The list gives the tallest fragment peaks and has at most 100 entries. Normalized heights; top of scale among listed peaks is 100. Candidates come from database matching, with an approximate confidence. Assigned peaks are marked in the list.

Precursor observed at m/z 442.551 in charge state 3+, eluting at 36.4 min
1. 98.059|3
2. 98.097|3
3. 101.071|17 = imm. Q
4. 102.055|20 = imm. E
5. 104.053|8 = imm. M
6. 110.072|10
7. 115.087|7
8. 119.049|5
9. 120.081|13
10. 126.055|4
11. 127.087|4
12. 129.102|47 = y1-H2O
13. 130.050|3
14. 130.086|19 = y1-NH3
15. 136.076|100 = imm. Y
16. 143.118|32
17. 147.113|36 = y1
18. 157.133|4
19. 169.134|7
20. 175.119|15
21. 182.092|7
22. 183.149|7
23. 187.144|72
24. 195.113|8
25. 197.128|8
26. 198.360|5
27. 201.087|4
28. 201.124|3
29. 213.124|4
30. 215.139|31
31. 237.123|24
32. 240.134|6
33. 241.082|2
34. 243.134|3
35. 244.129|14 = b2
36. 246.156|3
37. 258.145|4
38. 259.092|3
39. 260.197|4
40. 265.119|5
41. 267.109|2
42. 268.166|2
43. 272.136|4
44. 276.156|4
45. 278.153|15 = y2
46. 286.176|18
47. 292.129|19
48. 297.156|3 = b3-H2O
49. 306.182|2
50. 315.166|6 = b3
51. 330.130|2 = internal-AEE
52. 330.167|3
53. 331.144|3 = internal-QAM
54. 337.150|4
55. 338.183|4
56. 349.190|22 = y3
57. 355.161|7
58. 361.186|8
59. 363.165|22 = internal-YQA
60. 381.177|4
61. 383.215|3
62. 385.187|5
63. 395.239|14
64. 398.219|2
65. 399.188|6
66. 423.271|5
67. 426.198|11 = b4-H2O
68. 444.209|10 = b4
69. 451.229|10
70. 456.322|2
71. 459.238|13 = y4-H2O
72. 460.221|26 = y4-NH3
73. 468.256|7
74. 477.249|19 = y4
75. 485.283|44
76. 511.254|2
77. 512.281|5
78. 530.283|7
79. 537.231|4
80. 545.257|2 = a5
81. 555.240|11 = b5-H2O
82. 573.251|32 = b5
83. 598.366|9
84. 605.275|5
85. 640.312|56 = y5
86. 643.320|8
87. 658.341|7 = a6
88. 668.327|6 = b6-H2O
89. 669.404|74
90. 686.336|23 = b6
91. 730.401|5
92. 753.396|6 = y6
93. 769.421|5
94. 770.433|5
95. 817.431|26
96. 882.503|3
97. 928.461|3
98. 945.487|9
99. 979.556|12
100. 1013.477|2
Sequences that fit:
1) KDAEELYQAMK | confident
Mods: none; Chemical formula: C57H92N14O20S; Calculated mass: 1324.6333 Da; Backbone bonds with an ion: 9 of 10; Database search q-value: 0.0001; Species: Schistosoma mansoni

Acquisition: Sampled organism(s): Schistosoma mansoni. Sample conditions: material: esophageal fragment; time: adult, 45 days after mouse infection. Proteins were cut into peptides with trypsin.